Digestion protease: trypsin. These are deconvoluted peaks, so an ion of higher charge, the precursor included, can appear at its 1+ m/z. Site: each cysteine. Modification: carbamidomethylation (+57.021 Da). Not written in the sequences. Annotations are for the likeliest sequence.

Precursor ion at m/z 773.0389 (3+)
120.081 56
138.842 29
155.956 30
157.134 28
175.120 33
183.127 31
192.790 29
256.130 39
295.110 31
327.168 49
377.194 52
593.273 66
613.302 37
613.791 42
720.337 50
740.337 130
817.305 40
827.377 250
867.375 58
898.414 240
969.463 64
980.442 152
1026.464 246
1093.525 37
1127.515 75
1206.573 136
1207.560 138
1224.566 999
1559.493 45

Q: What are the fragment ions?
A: 175.120 = y1 +R, 377.194 = y3 +AM, 593.273 = y5 +SE, 740.337 = y6 +F, 827.377 = y7 +S, 898.414 = y8 +A, 969.463 = y9 +A, 1026.464 = y10 +G, 1127.515 = y11 +T, 1224.566 = y12 +P, 720.337 = b6, 867.375 = b7 +M(ox), 980.442 = b8 +I, 1093.525 = b9 +L, 1206.573 = y12-18, 1207.560 = y12-17, 157.134 = a2, 256.130 = PTG internal, 295.110 = FM(ox) internal, 327.168 = PTGA internal, 120.081 = imm. F

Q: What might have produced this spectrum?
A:
1) LAMQEFM(ox)ILPTGAASFSEAMR (confidence 0.90)
2) LAM(ox)QEFMILPTGAASFSEAMR (confidence 0.10)
The doubt is over which residue is modified.

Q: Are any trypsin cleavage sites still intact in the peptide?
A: The peptide contains none.

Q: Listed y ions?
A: y1, y3, y5, y6, y7, y8, y9, y10, y11 and y12.

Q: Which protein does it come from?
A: Enolase (LOC113499004, A0A7E5W4D4, Trichoplusia ni), residues 163 to 183 (shared; other genes: 1).

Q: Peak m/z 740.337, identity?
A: m/z 740.337 is due to y6, that is, the last 6 residues (FSEAMR), charge 1+.